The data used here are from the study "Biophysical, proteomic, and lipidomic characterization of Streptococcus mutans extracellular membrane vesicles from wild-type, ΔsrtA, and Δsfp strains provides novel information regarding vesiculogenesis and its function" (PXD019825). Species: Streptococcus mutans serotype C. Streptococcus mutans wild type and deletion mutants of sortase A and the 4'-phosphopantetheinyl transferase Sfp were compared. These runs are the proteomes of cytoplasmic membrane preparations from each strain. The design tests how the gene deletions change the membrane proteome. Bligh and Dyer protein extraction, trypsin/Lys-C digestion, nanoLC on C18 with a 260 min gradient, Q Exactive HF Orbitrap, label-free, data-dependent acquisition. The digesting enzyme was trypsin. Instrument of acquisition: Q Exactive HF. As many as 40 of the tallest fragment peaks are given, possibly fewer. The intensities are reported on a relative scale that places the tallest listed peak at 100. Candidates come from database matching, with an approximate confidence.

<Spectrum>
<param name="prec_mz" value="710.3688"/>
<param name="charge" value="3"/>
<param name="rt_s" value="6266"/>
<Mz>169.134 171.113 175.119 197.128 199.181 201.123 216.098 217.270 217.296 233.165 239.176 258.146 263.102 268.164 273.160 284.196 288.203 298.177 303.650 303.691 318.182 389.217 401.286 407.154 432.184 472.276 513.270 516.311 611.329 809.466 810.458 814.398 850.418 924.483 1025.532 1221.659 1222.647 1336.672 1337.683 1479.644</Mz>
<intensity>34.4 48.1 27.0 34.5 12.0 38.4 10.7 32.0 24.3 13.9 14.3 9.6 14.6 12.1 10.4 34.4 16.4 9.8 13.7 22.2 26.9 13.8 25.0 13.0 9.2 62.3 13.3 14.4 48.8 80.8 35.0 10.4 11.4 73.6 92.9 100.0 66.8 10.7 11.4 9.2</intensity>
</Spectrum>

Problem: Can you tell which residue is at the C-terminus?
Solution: Arginine, symbol R.

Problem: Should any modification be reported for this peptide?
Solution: Yes. Mods: deamidation on N13.

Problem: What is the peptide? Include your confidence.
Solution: IGLFAGSFDPVTN(deam)GHVDIIR
Reliability: very high

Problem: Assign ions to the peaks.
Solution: 169.13 -> internal-PV-28, 171.11 -> b2, 175.12 -> y1, 197.13 -> internal-PV, 201.12 -> internal-VT, 216.10 -> internal-AGS, 263.10 -> internal-FD, 284.20 -> b3, 288.20 -> y2, 298.18 -> internal-PVT, 318.18 -> internal-GLF, 389.22 -> internal-GLFA, 401.29 -> y3, 407.15 -> internal-GSFD, 513.27 -> y9^2, 516.31 -> y4, 611.33 -> y11^2, 809.47 -> y7, 814.40 -> y15^2, 924.48 -> y8, 1025.53 -> y9, 1221.66 -> y11, 1336.67 -> y12, 1337.68 -> y12 13C